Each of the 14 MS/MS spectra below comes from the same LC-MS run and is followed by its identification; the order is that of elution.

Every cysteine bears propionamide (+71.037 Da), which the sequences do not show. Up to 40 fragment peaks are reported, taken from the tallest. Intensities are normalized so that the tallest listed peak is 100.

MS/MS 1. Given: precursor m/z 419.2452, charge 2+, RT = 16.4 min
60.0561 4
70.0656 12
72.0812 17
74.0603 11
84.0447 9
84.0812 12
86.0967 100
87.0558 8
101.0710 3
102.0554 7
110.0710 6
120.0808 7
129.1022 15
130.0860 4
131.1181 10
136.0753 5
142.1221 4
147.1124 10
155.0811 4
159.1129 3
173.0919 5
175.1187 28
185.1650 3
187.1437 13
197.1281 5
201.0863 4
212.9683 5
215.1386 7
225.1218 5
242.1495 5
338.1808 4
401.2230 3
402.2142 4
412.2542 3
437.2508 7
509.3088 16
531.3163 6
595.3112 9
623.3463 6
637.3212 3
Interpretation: LTNPPAPK
Chance of being right: 0.95
Modifications: none; Backbone bonds with an ion: 4 of 7
Explained peaks:
Imm-L/I	86.10
y5	509.31
y1-H2O	129.10
a2	187.14
Imm-K-NH3	84.08
Imm-P	70.07
Imm-T	74.06
y1	147.11
Imm-N	87.06
b2	215.14
y6	623.35
b2-H2O	197.13
y1-NH3	130.09
y4	412.25

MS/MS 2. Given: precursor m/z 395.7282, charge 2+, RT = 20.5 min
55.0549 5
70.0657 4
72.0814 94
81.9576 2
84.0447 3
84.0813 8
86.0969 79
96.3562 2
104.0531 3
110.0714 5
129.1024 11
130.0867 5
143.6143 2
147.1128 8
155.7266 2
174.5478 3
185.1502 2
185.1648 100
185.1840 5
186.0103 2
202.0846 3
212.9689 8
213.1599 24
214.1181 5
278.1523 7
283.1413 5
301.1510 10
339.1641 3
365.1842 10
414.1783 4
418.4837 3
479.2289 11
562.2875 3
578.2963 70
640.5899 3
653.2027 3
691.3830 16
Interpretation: VIVNSMK
Chance of being right: 0.99
Modifications: none; Backbone bonds with an ion: 6 of 6
Explained peaks:
a2	185.16
Imm-V	72.08
Imm-L/I	86.10
y5	578.30
b2	213.16
y6	691.38
y1-H2O	129.10
y4	479.23
VNS internal	301.15
y3	365.18
Imm-K-NH3	84.08
y1	147.11
y2	278.15
VNS-H2O internal	283.14
VN internal	214.12
y1-NH3	130.09
Imm-M	104.05

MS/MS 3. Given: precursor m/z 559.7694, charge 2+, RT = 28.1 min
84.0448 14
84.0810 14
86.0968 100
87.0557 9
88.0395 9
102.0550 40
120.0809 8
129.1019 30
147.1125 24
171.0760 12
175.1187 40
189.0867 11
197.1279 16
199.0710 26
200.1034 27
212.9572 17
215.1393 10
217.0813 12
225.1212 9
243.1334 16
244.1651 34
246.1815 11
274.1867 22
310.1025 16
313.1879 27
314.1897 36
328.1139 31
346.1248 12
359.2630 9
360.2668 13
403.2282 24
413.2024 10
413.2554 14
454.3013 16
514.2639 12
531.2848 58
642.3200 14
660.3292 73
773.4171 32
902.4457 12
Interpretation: ESELEQEVR
Chance of being right: 0.99
Modifications: none; Backbone bonds with an ion: 7 of 8
Explained peaks:
Imm-L/I	86.10
y5	660.33
y4	531.28
y1	175.12
a1	102.06
y6	773.42
b3-H2O	328.11
b2-H2O	199.07
y3	403.23
y2	274.19
EL internal	243.13
y5-H2O	642.32
Imm-E-H2O	84.04
y7	902.45
b2	217.08
b3	346.12
y4-NH3	514.26
a2	189.09
EL-CO internal	215.14
EL-H2O internal	225.12

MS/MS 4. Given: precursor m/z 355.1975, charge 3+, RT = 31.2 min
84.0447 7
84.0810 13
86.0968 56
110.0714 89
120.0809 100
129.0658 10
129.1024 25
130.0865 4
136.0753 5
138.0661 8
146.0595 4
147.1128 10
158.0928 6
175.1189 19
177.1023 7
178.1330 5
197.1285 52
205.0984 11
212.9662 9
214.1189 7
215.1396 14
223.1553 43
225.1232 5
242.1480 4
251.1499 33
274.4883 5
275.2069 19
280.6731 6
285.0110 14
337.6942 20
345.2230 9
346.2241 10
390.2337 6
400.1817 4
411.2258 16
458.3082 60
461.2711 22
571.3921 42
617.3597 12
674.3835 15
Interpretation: EIFGGVADKK
Chance of being right: 0.99
Modifications: none; Backbone bonds with an ion: 8 of 9
Explained peaks:
Imm-F	120.08
Imm-L/I	86.10
y1-H2O	129.10
y4	461.27
y7++	337.69
y2	275.21
y8++	411.23
y7	674.38
a2	215.14
Imm-K-NH3	84.08
y6	617.36
y1	147.11
Imm-E-H2O	84.04
GGV internal	214.12
y3	390.23
y5++	280.67
y8+++	274.49
b2-H2O	225.12
y1-NH3	130.09

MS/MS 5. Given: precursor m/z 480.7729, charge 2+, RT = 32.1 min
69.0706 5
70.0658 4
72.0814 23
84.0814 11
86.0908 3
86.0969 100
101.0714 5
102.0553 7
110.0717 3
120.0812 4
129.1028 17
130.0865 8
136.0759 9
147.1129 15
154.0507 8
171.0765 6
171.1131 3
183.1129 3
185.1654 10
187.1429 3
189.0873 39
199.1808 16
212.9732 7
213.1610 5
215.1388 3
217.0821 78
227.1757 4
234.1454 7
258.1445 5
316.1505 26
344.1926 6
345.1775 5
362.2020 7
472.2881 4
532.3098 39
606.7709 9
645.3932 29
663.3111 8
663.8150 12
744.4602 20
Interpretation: SEVLGIQSK
Chance of being right: 0.99
Modifications: none; Backbone bonds with an ion: 6 of 8
Explained peaks:
Imm-L/I	86.10
b2	217.08
y5	532.31
a2	189.09
y6	645.39
b3	316.15
Imm-V	72.08
y7	744.46
y1-H2O	129.10
y1	147.11
Imm-K-NH3	84.08
VL-CO internal	185.17
y1-NH3	130.09
Imm-E	102.06
y3	362.20
y2	234.15
y3-H2O	344.19
Imm-Q	101.07
y3-NH3	345.18
VL internal	213.16
y5-NH3++	258.14
LG internal	171.11

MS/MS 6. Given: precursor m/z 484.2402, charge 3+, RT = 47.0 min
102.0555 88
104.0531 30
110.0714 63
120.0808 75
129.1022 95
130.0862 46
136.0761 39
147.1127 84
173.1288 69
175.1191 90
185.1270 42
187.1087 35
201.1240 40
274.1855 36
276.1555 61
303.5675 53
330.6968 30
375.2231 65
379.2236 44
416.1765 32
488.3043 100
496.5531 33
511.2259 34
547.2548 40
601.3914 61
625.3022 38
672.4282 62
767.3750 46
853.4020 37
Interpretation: TQDAM(ox)EASLLVEK
Chance of being right: 0.98
Modifications: oxidation on M5; Backbone bonds with an ion: 6 of 12
Explained peaks:
y4	488.30
y1-H2O	129.10
Imm-E	102.06
y1	147.11
y3	375.22
y5	601.39
y2	276.16
y1-NH3	130.09
b4	416.18
Imm-M	104.05

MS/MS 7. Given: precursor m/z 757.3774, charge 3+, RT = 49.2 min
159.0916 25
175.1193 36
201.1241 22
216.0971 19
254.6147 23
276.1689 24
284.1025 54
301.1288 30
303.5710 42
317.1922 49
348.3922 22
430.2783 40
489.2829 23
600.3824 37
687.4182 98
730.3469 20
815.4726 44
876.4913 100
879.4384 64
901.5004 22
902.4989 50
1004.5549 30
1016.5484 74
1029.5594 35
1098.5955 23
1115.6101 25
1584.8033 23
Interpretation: WNPAASPSSAGEVNSQSGIIAAR
Chance of being right: 0.90
Modifications: none; Backbone bonds with an ion: 10 of 22
Explained peaks:
y7	687.42
y10	1016.55
b2-NH3	284.10
y9	902.50
y3	317.19
y8	815.47
y4	430.28
y6	600.38
y1	175.12
b2	301.13
y11	1115.61
Imm-W	159.09
y11-NH3	1098.60
SQ internal	216.10

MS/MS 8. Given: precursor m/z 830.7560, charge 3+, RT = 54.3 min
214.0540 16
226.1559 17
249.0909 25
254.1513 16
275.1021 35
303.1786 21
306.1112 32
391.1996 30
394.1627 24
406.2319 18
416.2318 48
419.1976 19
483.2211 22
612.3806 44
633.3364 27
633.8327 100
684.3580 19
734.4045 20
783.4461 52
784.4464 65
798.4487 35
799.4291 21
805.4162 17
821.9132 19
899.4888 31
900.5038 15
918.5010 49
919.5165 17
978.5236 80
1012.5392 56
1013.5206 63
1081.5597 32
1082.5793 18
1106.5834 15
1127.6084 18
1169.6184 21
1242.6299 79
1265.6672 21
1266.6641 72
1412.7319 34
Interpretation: KAPQGPPEIYSDTQFPSLQSTAK
Chance of being right: 0.90
Modifications: none; Backbone bonds with an ion: 8 of 22
Explained peaks:
y9	978.52
b9	918.50
y8++	416.23
b10	1081.56
y7	734.40
y4	406.23
b8	805.42
b9-H2O	900.50
y10	1106.58

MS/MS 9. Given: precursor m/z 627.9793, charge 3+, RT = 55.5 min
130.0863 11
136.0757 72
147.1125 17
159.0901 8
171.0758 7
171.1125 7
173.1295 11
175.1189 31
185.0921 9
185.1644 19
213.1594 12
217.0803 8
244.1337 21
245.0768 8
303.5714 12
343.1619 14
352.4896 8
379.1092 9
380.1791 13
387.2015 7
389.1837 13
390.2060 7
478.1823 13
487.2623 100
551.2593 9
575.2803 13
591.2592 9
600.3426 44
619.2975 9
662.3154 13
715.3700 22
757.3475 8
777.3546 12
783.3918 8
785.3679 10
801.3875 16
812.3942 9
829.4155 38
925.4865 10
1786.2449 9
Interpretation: LVCGM(ox)VSYLNDLPSQR
Chance of being right: 0.99
Modifications: oxidation on M5; Backbone bonds with an ion: 10 of 15
Explained peaks:
y4	487.26
Imm-Y	136.08
y5	600.34
y7	829.42
y1	175.12
y6	715.37
y4++	244.13
a2	185.16
LND internal	343.16
b2	213.16
b7	777.35
y8-NH3	925.49
b5	591.26
CGM(ox) internal	379.11
y7-NH3	812.39
PS internal	185.09
y3	390.21
b3	387.20

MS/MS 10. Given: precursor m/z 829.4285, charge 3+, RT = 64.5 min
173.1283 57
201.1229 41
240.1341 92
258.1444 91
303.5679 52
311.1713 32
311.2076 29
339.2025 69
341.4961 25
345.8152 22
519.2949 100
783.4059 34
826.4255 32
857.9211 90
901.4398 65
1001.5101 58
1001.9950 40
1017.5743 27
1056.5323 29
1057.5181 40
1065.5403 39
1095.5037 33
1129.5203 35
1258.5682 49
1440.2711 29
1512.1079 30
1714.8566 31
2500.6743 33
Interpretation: GVTVQTVSPFLVETNMTYPM(ox)KK
Chance of being right: 0.90
Modifications: oxidation on M20; Backbone bonds with an ion: 9 of 21
Explained peaks:
y4	519.29
b3-H2O	240.13
b3	258.14
y14++	857.92
b4-H2O	339.20
y15++	901.44
y17++	1001.51
VT-CO internal	173.13
y10	1258.57
VT internal	201.12
y18++	1065.54
y9	1129.52
y6	783.41
y14	1714.86
y18-H2O++	1056.53

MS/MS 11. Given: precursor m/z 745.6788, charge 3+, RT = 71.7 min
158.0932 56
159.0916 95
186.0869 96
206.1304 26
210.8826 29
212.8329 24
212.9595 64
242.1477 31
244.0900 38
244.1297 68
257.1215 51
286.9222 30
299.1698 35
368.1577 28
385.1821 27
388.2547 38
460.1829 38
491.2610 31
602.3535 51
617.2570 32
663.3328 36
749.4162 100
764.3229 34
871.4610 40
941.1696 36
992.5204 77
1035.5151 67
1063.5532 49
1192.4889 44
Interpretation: NAAQAEQDQDTAGWFDVLQK
Chance of being right: 0.90
Modifications: none; Backbone bonds with an ion: 8 of 19
Explained peaks:
y6	749.42
b2	186.09
Imm-W	159.09
y8	992.52
a2	158.09
y5	602.35
b3	257.12
y9	1063.55
QD internal	244.09
y3	388.25
LQ internal	242.15
b4-NH3	368.16
b4	385.18

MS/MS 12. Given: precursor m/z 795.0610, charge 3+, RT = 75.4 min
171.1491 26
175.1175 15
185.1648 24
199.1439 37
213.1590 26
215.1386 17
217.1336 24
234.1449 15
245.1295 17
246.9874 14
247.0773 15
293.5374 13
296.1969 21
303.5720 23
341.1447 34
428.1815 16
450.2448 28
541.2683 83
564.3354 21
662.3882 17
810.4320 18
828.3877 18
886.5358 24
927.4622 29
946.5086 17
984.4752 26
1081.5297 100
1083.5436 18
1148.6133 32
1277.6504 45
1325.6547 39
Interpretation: IVTVSSPAGDMPFPCLAAYGTSK
Chance of being right: 0.90
Modifications: only the fixed ones; Backbone bonds with an ion: 6 of 22
Explained peaks:
y10	1081.53
y10++	541.27
y12	1325.65
PAGD internal	341.14
y9	984.48
b2	213.16
a2	185.16
PF-CO internal	217.13
b3-H2O	296.20
y8	810.43
PF internal	245.13
y2	234.14

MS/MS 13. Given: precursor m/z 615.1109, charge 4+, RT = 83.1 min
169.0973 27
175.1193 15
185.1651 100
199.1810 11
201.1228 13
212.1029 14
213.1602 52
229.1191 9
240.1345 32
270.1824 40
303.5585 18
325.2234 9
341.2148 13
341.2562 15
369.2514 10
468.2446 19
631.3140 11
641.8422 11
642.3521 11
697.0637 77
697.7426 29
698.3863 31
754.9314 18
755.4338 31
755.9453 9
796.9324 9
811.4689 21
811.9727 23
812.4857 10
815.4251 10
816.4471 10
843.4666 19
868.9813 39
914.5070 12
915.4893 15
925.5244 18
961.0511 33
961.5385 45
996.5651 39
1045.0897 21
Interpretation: LVGVPAALDLIISGRHISANEALK
Chance of being right: 0.90
Modifications: none; Backbone bonds with an ion: 11 of 23
Explained peaks:
a2	185.17
y20+++	697.06
b2	213.16
b3	270.18
y16++	868.98
y19++	996.57
y18++	961.05
PAA internal	240.13
y14++ iso1	755.43
y13++	698.39
PA internal	169.10
y15++ iso1	811.97
y20++	1045.09
y15++	811.47
PAALD internal	468.24
y17++	925.52
y14++	754.93
a4	341.26
IS internal	201.12
y12++	641.84
b4	369.25
LD internal	229.12

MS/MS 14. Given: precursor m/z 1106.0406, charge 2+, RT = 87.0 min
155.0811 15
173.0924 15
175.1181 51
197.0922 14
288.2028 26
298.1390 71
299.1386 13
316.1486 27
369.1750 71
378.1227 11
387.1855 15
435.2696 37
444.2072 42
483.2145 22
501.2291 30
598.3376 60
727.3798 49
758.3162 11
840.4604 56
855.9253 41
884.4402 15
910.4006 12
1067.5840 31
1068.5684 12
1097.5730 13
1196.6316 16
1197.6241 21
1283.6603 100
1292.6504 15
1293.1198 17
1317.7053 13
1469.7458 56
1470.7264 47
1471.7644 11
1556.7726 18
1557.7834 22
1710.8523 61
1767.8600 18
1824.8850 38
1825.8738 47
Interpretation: (ac)-TATAGGPGSWSENILEYFLR
Chance of being right: 0.99
Modifications: acetylation on the N-terminus; Backbone bonds with an ion: 15 of 19
Explained peaks:
y10	1283.66
b4-H2O	369.18
b3-H2O	298.14
y14	1710.85
y4	598.34
y6	840.46
y11	1469.75
y1	175.12
y5	727.38
y16 iso1	1825.87
b5	444.21
y14++	855.93
y16	1824.89
y3	435.27
y8	1067.58
b6	501.23
b3	316.15
y2	288.20
y12 iso1	1557.78
b6-H2O	483.21
y15	1767.86
y12	1556.77
y9	1196.63
GP internal	155.08
y15++	884.44
AT internal	173.09
b4	387.19
b2-H2O	197.09
b10-H2O	910.40

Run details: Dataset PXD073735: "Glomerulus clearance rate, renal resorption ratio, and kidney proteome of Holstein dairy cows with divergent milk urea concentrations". Sample: Bos taurus. The sample: strain: German Holstein; material: kidney cortex and medulla; medium: total mixed ration, 15% crude protein. The protein sample was treated with trypsin for digestion. Run on Q Exactive HF.